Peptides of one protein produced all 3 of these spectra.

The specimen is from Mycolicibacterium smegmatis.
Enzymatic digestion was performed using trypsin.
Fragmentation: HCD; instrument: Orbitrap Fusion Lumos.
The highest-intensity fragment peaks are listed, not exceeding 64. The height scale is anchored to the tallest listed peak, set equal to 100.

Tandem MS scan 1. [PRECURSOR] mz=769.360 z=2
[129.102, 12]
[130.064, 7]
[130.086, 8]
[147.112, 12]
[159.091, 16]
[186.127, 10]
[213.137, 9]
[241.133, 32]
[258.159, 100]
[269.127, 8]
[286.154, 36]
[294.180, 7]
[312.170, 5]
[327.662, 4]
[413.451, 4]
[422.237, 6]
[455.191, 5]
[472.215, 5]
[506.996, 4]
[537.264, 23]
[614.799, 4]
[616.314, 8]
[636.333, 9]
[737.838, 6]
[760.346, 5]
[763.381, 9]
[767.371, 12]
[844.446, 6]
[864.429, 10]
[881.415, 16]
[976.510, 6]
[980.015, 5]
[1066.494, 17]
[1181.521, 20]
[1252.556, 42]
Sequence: WVADGQNMVDQFK
Assignment confidence: 99%
Peak annotations: 129.102 y1-H2O, 130.086 y1-NH3, 147.112 y1, 159.091 W immonium, 258.159 a2, 286.154 b2, 294.180 y2, 422.237 y3, 472.215 b4, 537.264 y4, 636.333 y5, 760.346 precursor-H2O++, 767.371 y6, 881.415 y7, 1066.494 y9, 1181.521 y10, 1252.556 y11

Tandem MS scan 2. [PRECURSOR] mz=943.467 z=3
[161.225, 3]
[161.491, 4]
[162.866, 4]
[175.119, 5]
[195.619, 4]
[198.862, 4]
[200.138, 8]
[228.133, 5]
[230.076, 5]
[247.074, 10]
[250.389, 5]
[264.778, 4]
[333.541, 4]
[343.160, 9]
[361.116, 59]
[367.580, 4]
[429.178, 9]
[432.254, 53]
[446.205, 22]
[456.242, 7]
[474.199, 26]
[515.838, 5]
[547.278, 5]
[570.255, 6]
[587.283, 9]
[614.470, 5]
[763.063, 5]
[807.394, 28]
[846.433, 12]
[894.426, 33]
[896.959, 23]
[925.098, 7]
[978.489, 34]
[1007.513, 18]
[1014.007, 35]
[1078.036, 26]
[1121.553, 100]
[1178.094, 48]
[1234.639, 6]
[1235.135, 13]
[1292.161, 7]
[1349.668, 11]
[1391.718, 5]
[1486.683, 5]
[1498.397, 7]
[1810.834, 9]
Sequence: MDNLLSQAYTSGRVDAVLSPYDGISR
Assignment confidence: 99%
Peak annotations: 175.119 y1, 200.138 int NL-CO, 228.133 int NL, 230.076 int DN, 247.074 b2, 343.160 int DNL, 361.116 b3, 432.254 y4, 446.205 a4, 456.242 int DNLL, 474.199 b4, 547.278 y5, 570.255 b5-NH3, 587.283 b5, 807.394 y7, 846.433 y16++, 894.426 y8, 896.959 y17++, 978.489 y18++, 1007.513 y9, 1014.007 y19++, 1078.036 y20++, 1121.553 y21++, 1178.094 y22++, 1234.639 y23++, 1235.135 y23++ isotope, 1391.718 y13

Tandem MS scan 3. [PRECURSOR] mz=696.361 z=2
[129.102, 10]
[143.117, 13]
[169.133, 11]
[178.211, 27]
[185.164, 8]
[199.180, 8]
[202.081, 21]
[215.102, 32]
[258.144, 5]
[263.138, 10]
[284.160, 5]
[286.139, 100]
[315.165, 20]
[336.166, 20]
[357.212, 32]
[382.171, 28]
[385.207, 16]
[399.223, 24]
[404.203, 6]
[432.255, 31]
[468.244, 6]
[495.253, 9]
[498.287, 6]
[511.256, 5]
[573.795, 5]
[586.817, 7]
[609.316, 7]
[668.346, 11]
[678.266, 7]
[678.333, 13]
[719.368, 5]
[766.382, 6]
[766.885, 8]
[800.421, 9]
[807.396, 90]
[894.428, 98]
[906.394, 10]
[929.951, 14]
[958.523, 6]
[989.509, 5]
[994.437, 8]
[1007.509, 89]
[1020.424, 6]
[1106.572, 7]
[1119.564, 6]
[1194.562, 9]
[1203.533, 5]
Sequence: VDAVLSPYDGISR
Assignment confidence: 99%
Peak annotations: 215.102 b2, 258.144 a3, 286.139 b3, 357.212 a4, 385.207 b4, 399.223 int DAVL, 404.203 y7++, 432.255 y4, 495.253 y9-H2O++, 498.287 b5, 807.396 y7, 894.428 y8, 989.509 y9-H2O, 1007.509 y9, 1106.572 y10

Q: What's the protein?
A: ABC transporter (MSMEG_1704, A0QT42).

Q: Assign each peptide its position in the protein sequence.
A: WVADGQNMVDQFK (53-65), MDNLLSQAYTSGRVDAVLSPYDGISR (227-252), VDAVLSPYDGISR (240-252).

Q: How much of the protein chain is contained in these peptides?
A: Coverage by residue: 39 of 365 (11%).